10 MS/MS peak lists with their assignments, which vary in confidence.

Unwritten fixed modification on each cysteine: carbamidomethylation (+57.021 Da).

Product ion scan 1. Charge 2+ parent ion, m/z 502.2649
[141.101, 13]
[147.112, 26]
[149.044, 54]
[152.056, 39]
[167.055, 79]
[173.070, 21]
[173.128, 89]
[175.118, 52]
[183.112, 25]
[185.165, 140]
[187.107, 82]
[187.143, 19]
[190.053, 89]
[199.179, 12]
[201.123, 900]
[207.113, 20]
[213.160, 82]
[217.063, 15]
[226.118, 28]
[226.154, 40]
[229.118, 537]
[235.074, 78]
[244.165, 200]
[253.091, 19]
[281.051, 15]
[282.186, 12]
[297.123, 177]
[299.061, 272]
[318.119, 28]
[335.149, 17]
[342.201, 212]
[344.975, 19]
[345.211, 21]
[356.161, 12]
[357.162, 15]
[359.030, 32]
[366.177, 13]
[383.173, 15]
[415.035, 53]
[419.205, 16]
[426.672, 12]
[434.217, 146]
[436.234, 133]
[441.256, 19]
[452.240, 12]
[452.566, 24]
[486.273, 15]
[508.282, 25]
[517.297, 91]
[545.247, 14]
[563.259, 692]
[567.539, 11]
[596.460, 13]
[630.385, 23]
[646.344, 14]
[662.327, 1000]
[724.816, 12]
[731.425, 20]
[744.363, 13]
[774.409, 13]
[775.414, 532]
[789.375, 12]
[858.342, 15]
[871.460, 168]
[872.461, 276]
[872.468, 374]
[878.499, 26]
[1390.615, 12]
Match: DLLVEVCR (99%)
Mods: only the fixed ones | Elemental formula: C42H74N12O14S
Fragment matches: y1 = 175.118, internal-LV-CO = 185.165, a2 = 201.123, internal-LV = 213.160, b2 = 229.118, y2-NH3 = 318.119, y2 = 335.149, b3 = 342.201, y3 = 434.217, y7-NH3(2+) = 436.234, y4-H2O = 545.247, y4 = 563.259, y5 = 662.327, y6 = 775.414

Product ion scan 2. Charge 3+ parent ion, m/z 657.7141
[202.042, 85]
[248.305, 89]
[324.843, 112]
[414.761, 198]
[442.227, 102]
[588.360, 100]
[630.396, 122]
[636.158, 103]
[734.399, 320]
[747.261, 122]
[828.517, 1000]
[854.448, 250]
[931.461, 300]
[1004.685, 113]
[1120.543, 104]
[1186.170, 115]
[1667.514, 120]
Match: VLERDGNFVLPTIVTGLK (60%)
Fragment matches: y8(2+) = 414.761, y8 = 828.517, b8 = 931.461

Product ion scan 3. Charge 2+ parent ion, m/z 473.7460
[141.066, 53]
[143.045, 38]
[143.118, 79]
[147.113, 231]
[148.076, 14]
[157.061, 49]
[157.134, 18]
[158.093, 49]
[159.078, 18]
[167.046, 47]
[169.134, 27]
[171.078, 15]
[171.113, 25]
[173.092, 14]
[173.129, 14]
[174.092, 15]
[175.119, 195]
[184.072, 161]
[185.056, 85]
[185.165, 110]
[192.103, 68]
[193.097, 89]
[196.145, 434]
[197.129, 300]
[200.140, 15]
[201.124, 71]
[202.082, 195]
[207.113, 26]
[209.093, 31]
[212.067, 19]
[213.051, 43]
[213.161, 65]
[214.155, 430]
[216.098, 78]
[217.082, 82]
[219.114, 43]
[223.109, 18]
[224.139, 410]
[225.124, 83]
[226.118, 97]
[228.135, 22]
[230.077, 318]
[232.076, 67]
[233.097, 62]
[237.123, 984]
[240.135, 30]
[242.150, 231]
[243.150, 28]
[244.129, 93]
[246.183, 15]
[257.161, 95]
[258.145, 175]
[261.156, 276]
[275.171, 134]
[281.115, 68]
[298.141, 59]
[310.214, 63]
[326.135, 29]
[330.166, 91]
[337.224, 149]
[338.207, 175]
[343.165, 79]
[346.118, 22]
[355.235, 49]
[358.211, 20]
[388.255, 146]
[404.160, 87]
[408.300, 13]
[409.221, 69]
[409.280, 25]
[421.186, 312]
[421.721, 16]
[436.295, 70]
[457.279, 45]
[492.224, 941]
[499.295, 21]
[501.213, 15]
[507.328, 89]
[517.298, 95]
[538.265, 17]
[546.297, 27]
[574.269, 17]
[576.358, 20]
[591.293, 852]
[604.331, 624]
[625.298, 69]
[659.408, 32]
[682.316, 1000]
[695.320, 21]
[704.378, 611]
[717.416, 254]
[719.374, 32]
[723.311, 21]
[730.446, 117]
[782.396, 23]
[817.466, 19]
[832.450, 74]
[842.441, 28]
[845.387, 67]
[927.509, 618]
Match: NDISELQK (99%)
Mods: none | Elemental formula: C39H67N11O16
Fragment matches: y1 = 147.113, a2 = 202.082, b2-H2O = 212.067, b2-NH3 = 213.051, b2 = 230.077, y2-H2O = 257.161, y2-NH3 = 258.145, y2 = 275.171, b3-NH3 = 326.135, b3 = 343.165, y3 = 388.255, y4 = 517.298, y5 = 604.331, y6 = 717.416, y7 = 832.450

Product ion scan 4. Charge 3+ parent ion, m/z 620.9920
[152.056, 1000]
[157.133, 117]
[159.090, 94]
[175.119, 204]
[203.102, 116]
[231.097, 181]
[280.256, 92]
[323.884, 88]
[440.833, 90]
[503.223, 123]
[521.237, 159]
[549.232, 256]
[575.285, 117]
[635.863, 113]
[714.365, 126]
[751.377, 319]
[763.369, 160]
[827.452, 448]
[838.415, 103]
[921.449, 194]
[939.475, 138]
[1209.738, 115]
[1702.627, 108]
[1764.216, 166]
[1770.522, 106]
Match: KLEIDDIISATSTNANR (90%)
Mods: none | Elemental formula: C77H133N23O30
Fragment matches: y1 = 175.119, y5 = 575.285, b6 = 714.365, y7 = 763.369, b7 = 827.452, y9 = 921.449

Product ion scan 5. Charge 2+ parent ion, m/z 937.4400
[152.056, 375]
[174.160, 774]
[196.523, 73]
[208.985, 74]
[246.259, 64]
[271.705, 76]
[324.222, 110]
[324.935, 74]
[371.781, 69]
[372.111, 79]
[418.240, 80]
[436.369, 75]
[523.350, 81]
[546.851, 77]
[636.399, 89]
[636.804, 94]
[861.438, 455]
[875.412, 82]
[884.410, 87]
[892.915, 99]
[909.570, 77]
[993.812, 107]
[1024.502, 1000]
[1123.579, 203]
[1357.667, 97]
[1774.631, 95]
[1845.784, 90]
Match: AGIDCSFVYSQLDATAR (90%)
Mods: only the fixed ones | Elemental formula: C80H124N22O28S
Fragment matches: y4 = 418.240, y8 = 861.438, y16-H2O(2+) = 892.915, y9 = 1024.502, y10 = 1123.579, y12 = 1357.667

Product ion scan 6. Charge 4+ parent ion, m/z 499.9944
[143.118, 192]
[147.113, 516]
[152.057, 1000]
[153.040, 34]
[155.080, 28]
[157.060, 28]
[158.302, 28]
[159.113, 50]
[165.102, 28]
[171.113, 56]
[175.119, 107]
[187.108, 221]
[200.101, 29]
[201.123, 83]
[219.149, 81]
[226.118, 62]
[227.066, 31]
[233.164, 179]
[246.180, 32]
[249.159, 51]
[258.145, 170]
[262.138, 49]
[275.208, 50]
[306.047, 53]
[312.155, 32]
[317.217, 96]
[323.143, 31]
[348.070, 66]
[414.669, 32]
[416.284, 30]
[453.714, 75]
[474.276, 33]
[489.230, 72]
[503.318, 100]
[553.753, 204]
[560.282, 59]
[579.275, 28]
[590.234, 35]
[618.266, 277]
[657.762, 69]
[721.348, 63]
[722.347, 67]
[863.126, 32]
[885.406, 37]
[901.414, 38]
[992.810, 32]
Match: FLQEHNHAEEVCSVAVK (99%)
Mods: only the fixed ones | Elemental formula: C86H133N25O28S
Fragment matches: y1 = 147.113, y3(2+) = 159.113, a2 = 233.164, y2 = 246.180, internal-SVA = 258.145, y3 = 317.217, internal-NHA = 323.143, y4 = 416.284, b7(2+) = 453.714, b8(2+) = 489.230, y5 = 503.318, b9(2+) = 553.753, b10(2+) = 618.266

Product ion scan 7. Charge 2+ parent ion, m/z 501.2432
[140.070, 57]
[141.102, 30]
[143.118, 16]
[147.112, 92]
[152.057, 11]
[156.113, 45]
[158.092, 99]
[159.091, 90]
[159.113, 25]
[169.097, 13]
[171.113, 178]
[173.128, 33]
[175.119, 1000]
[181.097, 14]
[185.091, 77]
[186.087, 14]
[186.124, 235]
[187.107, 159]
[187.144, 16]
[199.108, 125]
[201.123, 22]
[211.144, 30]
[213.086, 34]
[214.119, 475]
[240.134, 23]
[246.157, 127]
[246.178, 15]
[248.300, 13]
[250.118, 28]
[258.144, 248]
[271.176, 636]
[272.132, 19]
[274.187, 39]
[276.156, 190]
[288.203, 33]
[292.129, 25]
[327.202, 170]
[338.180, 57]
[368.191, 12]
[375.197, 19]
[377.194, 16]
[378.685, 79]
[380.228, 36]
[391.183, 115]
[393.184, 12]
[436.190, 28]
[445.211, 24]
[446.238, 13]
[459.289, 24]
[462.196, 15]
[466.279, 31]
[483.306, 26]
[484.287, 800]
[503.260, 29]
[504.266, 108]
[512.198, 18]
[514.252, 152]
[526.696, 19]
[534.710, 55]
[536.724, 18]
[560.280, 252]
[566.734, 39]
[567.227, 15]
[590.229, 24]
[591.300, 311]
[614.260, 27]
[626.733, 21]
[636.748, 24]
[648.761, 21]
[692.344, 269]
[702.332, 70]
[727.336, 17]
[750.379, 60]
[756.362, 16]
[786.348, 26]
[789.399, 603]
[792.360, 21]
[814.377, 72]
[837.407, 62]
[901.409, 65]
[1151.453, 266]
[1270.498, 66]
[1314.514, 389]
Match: (pyro)-QTPTSLDEK (99%)
Mods: cyclisation to pyroglutamate on the N-terminus | Elemental formula: C42H68N10O18
Fragment matches: y1 = 147.112, a2 = 185.091, b2 = 213.086, y2-H2O = 258.144, y2 = 276.156, b3-H2O = 292.129, y3 = 391.183, y4 = 504.266, internal-PTSLD = 514.252, y5 = 591.300, y6 = 692.344, y7 = 789.399

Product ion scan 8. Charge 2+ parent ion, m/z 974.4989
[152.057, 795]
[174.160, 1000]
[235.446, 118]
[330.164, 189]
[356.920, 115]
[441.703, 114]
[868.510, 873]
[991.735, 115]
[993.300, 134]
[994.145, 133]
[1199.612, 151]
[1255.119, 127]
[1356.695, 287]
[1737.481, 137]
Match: ESLYVSASDQPPAEITIK (60%)
Fragment matches: b3 = 330.164, y8 = 868.510, y13 = 1356.695

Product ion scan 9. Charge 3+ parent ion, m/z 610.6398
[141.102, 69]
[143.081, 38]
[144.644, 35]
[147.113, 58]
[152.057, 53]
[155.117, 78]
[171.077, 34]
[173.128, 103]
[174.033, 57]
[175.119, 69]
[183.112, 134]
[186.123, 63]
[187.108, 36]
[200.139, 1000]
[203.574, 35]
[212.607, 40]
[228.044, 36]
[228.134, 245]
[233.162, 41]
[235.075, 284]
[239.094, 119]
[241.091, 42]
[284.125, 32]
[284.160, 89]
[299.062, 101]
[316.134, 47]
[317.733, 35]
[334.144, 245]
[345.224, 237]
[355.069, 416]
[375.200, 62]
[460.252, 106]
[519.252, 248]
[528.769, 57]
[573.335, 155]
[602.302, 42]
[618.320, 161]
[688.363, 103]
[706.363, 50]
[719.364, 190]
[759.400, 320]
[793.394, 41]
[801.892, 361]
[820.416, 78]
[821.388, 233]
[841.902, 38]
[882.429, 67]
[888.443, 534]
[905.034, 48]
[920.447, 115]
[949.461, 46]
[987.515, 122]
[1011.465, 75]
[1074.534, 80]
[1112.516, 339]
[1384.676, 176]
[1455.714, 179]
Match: NIFASGKTEYTVSEQR (99%)
Mods: none | Elemental formula: C79H124N22O28
Fragment matches: y1 = 175.119, internal-GK = 186.123, internal-VS = 187.108, a2 = 200.139, b2 = 228.134, b3 = 375.200, y4 = 519.252, y5 = 618.320, y6 = 719.364, y14-NH3(2+) = 793.394, y14(2+) = 801.892, y7 = 882.429, y8 = 1011.465, y9 = 1112.516, y12 = 1384.676, y13 = 1455.714

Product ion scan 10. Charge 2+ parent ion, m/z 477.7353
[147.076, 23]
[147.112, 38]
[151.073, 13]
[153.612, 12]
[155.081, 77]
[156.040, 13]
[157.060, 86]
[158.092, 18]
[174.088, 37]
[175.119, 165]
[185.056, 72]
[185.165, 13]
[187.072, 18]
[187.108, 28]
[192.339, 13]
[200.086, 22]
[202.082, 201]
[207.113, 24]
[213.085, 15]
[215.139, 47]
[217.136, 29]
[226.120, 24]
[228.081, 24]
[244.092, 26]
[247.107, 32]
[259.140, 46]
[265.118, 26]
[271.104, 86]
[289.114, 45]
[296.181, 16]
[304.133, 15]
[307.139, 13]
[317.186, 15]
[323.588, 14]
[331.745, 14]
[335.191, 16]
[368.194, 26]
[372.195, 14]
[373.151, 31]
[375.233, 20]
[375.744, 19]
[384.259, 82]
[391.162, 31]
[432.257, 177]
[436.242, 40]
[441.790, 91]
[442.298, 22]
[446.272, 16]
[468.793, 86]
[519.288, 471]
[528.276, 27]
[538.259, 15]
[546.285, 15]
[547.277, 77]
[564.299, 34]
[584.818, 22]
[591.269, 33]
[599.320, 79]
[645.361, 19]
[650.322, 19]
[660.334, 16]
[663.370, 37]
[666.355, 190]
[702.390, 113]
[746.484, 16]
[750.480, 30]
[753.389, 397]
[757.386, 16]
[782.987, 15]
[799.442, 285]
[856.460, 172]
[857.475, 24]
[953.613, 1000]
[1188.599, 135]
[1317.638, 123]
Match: SNSFSGVTR (99%)
Mods: none | Elemental formula: C39H63N13O15
Fragment matches: y1-NH3 = 158.092, a2 = 174.088, y1 = 175.119, b2-NH3 = 185.056, b2 = 202.082, y2-NH3 = 259.140, b3-H2O = 271.104, b3 = 289.114, y7-H2O(2+) = 368.194, y3 = 375.233, y4 = 432.257, y5 = 519.288, y6 = 666.355, y7 = 753.389

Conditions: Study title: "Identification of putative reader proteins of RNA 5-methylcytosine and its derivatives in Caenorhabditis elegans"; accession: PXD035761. Source organism: Caenorhabditis elegans. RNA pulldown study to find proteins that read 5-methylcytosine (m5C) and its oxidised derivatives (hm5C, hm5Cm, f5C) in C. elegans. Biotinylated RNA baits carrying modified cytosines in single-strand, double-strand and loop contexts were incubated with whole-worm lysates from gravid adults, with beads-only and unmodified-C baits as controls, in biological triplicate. Digestion: trypsin. Instrument | Q Exactive. Fragment peaks have been charge-reduced to 1+ wherever their charge could be determined.